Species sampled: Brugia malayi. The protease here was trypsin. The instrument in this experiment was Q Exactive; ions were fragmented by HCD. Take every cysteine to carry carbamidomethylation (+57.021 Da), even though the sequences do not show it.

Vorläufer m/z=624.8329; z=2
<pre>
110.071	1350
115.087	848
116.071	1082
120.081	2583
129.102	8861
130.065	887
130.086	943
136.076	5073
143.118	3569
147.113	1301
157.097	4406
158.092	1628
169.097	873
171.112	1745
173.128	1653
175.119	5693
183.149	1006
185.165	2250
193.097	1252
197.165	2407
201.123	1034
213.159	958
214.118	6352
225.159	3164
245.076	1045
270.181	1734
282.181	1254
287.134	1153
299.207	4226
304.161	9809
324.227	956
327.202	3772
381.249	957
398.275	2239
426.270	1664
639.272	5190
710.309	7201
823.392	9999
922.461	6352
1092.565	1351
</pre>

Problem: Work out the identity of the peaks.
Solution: 129.102 -> a2 | 136.076 -> Y immonium | 143.118 -> int. GL-CO | 157.097 -> b2 | 158.092 -> y1-NH3 | 171.112 -> int. GL | 175.119 -> y1 | 185.165 -> int. LV-CO | 213.159 -> int. LV | 214.118 -> b3 | 245.076 -> int. DE | 270.181 -> int. VGL | 287.134 -> y2-NH3 | 299.207 -> a4 | 304.161 -> y2 | 327.202 -> b4 | 398.275 -> a5 | 426.270 -> b5 | 639.272 -> y5 | 710.309 -> y6 | 823.392 -> y7 | 922.461 -> y8 | 1092.565 -> y10

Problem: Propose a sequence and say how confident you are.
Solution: GVGLVIAGYDER - very strong, 99%

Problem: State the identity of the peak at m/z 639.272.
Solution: Identity of m/z 639.272: y5 - the last 5 residues (GYDER), charge 1+.

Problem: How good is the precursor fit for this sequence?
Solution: With a calculated m/z of 624.8328, the error comes to +0.2 ppm.

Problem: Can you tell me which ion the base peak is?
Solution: The ion observed at m/z 823.392 is y7. It represents the last 7 residues (IAGYDER), charge 1+.

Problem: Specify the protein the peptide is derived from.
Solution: Proteasome subunit alpha type (bma-pas-6, A0A0K0J8C5), residues 129 to 140.